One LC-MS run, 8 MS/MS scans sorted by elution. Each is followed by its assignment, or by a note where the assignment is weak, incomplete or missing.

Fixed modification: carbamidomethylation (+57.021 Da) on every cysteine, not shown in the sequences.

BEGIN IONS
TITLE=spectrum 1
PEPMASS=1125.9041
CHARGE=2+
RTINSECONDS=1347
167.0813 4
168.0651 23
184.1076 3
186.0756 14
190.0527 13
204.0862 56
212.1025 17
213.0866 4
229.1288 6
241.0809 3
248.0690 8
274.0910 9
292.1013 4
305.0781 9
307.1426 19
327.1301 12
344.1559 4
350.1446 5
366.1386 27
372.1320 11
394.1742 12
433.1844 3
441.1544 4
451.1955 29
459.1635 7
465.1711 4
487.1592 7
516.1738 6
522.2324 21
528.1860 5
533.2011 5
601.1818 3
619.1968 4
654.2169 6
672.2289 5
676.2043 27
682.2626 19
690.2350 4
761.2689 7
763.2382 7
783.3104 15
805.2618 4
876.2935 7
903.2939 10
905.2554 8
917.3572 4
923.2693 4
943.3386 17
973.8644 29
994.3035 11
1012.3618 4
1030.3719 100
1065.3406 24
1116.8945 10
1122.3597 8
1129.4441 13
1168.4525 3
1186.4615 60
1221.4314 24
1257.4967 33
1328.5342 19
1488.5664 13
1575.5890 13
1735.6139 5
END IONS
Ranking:
#1 (ac)-M(ox)DPNCSCAAGVSCTCAGSCK (confidence 0.99)
Elemental formula: C82H135N27O35S6 | Share of listed intensity explained: 75%
Assignments: 307.1426 is y2 | 394.1742 is y3 | 451.1955 is y4 | 522.2324 is y5 | 682.2626 is y6 | 783.3104 is y7 | 943.3386 is y8 | 1030.3719 is y9 | 1129.4441 is y10 | 1186.4615 is y11 | 1257.4967 is y12 | 1328.5342 is y13 | 1488.5664 is y14 | 1575.5890 is y15 | 1735.6139 is y16 | 973.8644 is y18++ | 190.0527 is b1 | 305.0781 is b2 | 516.1738 is b4 | 676.2043 is b5 | 763.2382 is b6 | 923.2693 is b7 | 994.3035 is b8 | 1065.3406 is b9 | 1122.3597 is b10 | 1221.4314 is b11 | 433.1844 is y4-H2O | 1012.3618 is y9-H2O | 1168.4525 is y11-H2O | 241.0809 is b2-CH4SO | 905.2554 is b7-H2O | 1116.8945 is precursor-H2O++ | 184.1076 is internal PN-CO | 212.1025 is internal PN | 213.0866 is internal DP | 248.0690 is internal CS | 327.1301 is internal DPN | 372.1320 is internal PNC | 459.1635 is internal PNCS | 487.1592 is internal DPNC | 619.1968 is internal PNCSC | 690.2350 is internal PNCSCA

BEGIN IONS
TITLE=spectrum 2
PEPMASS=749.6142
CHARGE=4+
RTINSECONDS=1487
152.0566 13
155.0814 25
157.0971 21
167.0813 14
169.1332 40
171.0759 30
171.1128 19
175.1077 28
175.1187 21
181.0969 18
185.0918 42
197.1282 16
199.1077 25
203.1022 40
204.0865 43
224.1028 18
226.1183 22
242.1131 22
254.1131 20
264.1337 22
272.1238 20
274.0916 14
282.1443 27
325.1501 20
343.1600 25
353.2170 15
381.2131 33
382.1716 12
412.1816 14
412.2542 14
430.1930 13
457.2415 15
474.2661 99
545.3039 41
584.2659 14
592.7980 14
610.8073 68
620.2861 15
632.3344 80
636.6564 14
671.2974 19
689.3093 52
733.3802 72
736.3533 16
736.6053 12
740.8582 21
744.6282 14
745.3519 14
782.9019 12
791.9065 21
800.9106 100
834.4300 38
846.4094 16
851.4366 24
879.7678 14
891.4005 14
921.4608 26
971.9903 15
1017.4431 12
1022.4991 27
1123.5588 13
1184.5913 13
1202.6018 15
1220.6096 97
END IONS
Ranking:
#1 TTSASTASTTSGPGSTPSPVPTTSTTSAPTTR (confidence 0.90)
Elemental formula: C121H203N35O53 | Share of listed intensity explained: 73%
Assignments: 175.1187 is y1 | 474.2661 is y4 | 545.3039 is y5 | 632.3344 is y6 | 733.3802 is y7 | 834.4300 is y8 | 921.4608 is y9 | 1123.5588 is y11 | 1220.6096 is y12 | 610.8073 is y12++ | 800.9106 is y16++ | 851.4366 is y17++ | 971.9903 is y20++ | 203.1022 is b2 | 620.2861 is b7 | 457.2415 is y4-NH3 | 1202.6018 is y12-H2O | 791.9065 is y16-H2O++ | 185.0918 is b2-H2O | 272.1238 is b3-H2O | 343.1600 is b4-H2O | 430.1930 is b5-H2O | 689.3093 is b8-H2O | 891.4005 is b10-H2O | 175.1077 is a2 | 745.3519 is precursor-NH3++++ | 155.0814 is internal GP | 169.1332 is internal PV-CO | 171.1128 is internal TP-CO | 181.0969 is internal TP-H2O | 197.1282 is internal PV | 199.1077 is internal TP | 224.1028 is internal SGP-H2O | 242.1131 is internal SGP | 264.1337 is internal PSP-H2O | 282.1443 is internal PSP | 381.2131 is internal PSPV

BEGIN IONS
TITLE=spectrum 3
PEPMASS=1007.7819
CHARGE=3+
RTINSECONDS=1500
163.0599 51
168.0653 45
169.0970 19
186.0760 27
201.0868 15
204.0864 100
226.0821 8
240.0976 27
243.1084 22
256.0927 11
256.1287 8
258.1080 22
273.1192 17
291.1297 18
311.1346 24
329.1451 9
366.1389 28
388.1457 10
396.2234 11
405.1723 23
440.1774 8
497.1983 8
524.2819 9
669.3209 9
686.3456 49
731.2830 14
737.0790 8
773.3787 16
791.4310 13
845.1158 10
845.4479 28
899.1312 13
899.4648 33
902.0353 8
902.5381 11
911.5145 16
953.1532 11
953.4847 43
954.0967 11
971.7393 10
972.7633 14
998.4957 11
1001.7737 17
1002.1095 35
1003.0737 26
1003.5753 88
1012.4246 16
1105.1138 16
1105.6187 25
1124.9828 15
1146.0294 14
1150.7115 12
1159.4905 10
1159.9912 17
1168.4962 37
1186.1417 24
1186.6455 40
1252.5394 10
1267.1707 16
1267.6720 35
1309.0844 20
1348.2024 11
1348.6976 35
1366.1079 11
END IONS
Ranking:
#1 EQAEGSEPTSGTEGPEHSVNGPASPALNQGS (confidence 0.90)
Elemental formula: C122H189N37O53 | Share of listed intensity explained: 36%
Assignments: 291.1297 is y3 | 405.1723 is y4 | 686.3456 is y7 | 773.3787 is y8 | 998.4957 is y11 | 1146.0294 is y24++ | 258.1080 is b2 | 329.1451 is b3 | 731.2830 is b7 | 1012.4246 is b20++ | 1124.9828 is b23++ | 1168.4962 is b24++ | 1252.5394 is b26++ | 1309.0844 is b27++ | 1366.1079 is b28++ | 273.1192 is y3-H2O | 388.1457 is y4-NH3 | 669.3209 is y7-NH3 | 240.0976 is b2-H2O | 311.1346 is b3-H2O | 440.1774 is b4-H2O | 497.1983 is b5-H2O | 1159.4905 is b24-H2O++ | 1159.9912 is b24-NH3++ | 1001.7737 is precursor-H2O+++ | 1002.1095 is precursor-NH3+++ | 256.1287 is internal PAS | 396.2234 is internal PALN | 524.2819 is internal PALNQ

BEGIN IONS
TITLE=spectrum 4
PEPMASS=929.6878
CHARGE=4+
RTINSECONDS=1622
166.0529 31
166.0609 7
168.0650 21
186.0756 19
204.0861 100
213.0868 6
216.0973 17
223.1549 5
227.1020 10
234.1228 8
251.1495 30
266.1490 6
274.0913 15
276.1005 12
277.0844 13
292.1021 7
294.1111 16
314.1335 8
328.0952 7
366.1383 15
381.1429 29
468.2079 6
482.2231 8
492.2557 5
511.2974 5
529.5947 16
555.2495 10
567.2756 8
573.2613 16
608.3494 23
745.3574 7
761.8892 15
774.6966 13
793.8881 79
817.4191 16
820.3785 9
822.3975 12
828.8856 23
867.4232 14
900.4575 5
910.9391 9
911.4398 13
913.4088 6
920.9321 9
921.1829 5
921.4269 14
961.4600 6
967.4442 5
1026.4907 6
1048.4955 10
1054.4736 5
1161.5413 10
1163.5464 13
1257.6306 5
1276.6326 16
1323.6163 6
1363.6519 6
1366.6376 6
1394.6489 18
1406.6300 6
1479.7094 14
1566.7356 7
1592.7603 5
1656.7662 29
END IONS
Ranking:
#1 AGQGTSAPPEASPTAAPESSTSFPPAPTSGM(ox)SHPPPAAR (confidence 0.90)
Elemental formula: C158H243N45O57S | Share of listed intensity explained: 36%
Assignments: 511.2974 is y5 | 608.3494 is y6 | 745.3574 is y15++ | 793.8881 is y16++ | 529.5947 is y16+++ | 867.4232 is y17++ | 910.9391 is y18++ | 961.4600 is y19++ | 1048.4955 is y21++ | 1161.5413 is y23++ | 774.6966 is y23+++ | 573.2613 is b7 | 967.4442 is b11 | 1054.4736 is b12 | 1323.6163 is b15 | 1394.6489 is b16 | 1257.6306 is y13-CH4SO | 761.8892 is y16-CH4SO++ | 1366.6376 is y28-NH3++ | 555.2495 is b7-H2O | 266.1490 is internal APP | 314.1335 is internal PES | 482.2231 is internal PPEAS | 567.2756 is internal PTAAPE | 911.4398 is y18++ M+1

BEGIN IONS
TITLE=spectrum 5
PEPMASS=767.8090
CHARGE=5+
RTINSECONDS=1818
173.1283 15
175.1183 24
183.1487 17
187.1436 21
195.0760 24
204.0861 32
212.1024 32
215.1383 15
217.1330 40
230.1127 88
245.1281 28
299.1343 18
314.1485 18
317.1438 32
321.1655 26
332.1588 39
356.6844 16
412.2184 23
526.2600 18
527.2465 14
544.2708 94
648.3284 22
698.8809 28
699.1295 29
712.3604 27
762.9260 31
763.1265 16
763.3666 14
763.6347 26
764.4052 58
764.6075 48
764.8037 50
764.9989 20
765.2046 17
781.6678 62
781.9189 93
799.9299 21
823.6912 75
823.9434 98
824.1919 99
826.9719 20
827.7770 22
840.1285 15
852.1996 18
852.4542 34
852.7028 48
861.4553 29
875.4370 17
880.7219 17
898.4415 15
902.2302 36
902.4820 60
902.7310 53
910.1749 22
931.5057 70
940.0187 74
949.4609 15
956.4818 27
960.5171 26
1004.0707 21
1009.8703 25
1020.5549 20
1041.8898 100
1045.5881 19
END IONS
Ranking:
#1 TQSLNPAPFSPLTAQQM(ox)KPEKPSTLQRPQETVIR (confidence 0.90)
Elemental formula: C167H276N48O53S | Share of listed intensity explained: 45%
Assignments: 175.1183 is y1 | 762.9260 is y13++ | 826.9719 is y14++ | 940.0187 is y16++ | 1004.0707 is y17++ | 827.7770 is y21+++ | 861.4553 is y22+++ | 931.5057 is y24+++ | 960.5171 is y25+++ | 1041.8898 is y27+++ | 230.1127 is b2 | 317.1438 is b3 | 544.2708 is b5 | 712.3604 is b7 | 956.4818 is b9 | 212.1024 is b2-H2O | 299.1343 is b3-H2O | 412.2184 is b4-H2O | 526.2600 is b5-H2O | 527.2465 is b5-NH3 | 764.4052 is precursor-NH3^5 | 314.1485 is internal PFS-H2O | 332.1588 is internal PFS | 764.6075 is precursor-NH3^5 M+1 | 764.8037 is precursor-NH3^5 M+2 | 764.9989 is precursor-NH3^5 M+3

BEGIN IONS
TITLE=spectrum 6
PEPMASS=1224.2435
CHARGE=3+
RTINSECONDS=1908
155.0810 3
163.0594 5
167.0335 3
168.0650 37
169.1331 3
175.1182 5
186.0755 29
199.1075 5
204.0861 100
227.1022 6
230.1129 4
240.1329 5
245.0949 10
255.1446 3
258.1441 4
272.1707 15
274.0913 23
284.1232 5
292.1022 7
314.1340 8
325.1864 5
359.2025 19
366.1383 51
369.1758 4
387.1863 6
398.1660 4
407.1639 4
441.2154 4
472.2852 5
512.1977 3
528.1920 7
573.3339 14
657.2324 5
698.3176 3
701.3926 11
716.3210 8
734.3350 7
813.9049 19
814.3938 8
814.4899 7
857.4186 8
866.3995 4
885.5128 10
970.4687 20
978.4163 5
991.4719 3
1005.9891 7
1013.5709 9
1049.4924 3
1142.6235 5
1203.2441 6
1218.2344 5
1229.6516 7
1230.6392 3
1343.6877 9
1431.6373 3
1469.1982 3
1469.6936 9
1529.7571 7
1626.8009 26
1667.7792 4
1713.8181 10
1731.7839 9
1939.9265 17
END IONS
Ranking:
#1 EKEPSYPM(ox)PVQETQAPESPGENSEQALQTLSPR (confidence 0.99)
Elemental formula: C155H244N42O59S | Share of listed intensity explained: 54%
Assignments: 175.1182 is y1 | 272.1707 is y2 | 359.2025 is y3 | 472.2852 is y4 | 573.3339 is y5 | 701.3926 is y6 | 885.5128 is y8 | 1013.5709 is y9 | 1142.6235 is y10 | 1229.6516 is y11 | 1343.6877 is y12 | 1529.7571 is y14 | 1626.8009 is y15 | 813.9049 is y15++ | 1713.8181 is y16 | 857.4186 is y16++ | 1939.9265 is y18 | 970.4687 is y18++ | 1005.9891 is y19++ | 1469.1982 is y27++ | 258.1441 is b2 | 387.1863 is b3 | 734.3350 is b6 | 978.4163 is b8 | 1431.6373 is b12 | 716.3210 is b12++ | 1731.7839 is b15 | 866.3995 is b15++ | 255.1446 is y2-NH3 | 240.1329 is b2-H2O | 369.1758 is b3-H2O | 1667.7792 is b15-CH4SO | 1218.2344 is precursor-H2O+++ | 155.0810 is internal PG | 199.1075 is internal EP-CO | 227.1022 is internal EP | 230.1129 is internal TQ | 245.0949 is internal PM(ox) | 284.1232 is internal PGE | 314.1340 is internal EPS | 325.1864 is internal PVQ | 398.1660 is internal PGEN | 441.2154 is internal PM(ox)PV | 698.3176 is internal PM(ox)PVQE | 1469.6936 is y27++ M+1

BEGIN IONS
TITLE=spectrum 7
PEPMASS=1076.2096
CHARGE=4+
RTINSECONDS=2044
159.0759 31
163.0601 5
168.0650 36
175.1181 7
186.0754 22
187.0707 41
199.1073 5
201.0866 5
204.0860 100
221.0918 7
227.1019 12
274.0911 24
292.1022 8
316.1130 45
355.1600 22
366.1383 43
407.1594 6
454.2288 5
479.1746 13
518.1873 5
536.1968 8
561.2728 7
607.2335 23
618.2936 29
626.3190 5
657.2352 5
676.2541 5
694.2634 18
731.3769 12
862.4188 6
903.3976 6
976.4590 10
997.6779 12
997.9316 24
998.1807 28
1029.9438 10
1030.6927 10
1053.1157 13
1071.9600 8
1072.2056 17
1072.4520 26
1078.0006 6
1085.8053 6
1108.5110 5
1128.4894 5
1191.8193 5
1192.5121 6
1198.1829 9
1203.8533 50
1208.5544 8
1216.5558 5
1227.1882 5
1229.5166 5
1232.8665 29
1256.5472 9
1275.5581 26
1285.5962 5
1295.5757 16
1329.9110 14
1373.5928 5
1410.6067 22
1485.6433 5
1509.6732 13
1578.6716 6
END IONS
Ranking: no confident match

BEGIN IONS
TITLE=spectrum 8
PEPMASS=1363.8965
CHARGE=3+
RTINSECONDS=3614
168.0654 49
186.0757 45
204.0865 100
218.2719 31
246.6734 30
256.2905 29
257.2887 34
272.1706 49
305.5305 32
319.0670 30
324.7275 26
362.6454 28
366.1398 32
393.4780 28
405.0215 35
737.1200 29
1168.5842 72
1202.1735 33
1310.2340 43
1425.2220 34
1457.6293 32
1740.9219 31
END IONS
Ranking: unknown

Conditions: Tissue samples come in paired C and N pieces from nine donors (G2–G10), possibly cancer and adjacent normal tissue. Plasma and RB samples were processed in triplicate with additional pretreatment variants (SMSC, RPR). The sample was digested using trypsin. The data were collected using HCD fragmentation.